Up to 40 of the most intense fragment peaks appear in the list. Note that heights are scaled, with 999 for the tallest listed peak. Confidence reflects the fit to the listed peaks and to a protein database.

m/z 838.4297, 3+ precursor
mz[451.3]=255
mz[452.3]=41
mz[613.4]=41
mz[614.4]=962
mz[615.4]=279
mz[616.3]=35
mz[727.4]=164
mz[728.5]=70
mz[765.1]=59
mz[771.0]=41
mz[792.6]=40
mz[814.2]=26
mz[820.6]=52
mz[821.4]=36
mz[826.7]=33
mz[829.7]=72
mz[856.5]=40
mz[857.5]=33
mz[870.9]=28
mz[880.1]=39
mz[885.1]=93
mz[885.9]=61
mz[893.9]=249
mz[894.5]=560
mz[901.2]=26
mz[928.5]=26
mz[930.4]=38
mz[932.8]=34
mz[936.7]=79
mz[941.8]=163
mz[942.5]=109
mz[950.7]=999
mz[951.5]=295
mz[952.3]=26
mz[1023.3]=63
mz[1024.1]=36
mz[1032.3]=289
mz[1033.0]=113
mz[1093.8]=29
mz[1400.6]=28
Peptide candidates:
* DLVTEDTGVRNEAQEEIYK[TMTpro]: near certain, 99%
Modified residues: a TMTpro tag on K19 | Elemental formula: C101[13C]7H174N26[15N]2O40 | Error: +2.2 ppm | Share of listed intensity explained: 68% | Bonds covered: 8 of 18 | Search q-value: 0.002 | Species: Homo sapiens | Measured neutral mass: 2512.267 Da | Order taken from the database: D1-V3, T4-V9, R10-A13
Matched peaks: {"y1": 451.3, "y2": 614.4, "y3": 727.4, "y4": 856.5, "y10²⁺": 792.6, "y16²⁺": 1093.8, "b9": 930.4, "b13": 1400.6, "b14²⁺": 765.1, "b15²⁺": 829.7, "b16²⁺": 893.9, "b17²⁺": 950.7, "b18²⁺": 1032.3, "b16-H2O²⁺": 885.1, "b17-H2O²⁺": 941.8, "y1 iso1": 452.3, "y2 iso1": 615.4, "y3 iso1": 728.5}

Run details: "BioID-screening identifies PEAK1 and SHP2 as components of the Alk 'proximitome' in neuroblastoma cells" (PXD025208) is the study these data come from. The biological material was derived from Homo sapiens. Sample conditions: strain: neuroblastoma cell line expressing inducible ALK-BirA*; material: cells; extract: streptavidin pull-down of biotinylated proteins. The digest was prepared with trypsin. Peptides were fragmented with CID and the spectra were recorded on Orbitrap Fusion Lumos. Expect fragment mass errors of up to 0.5 m/z.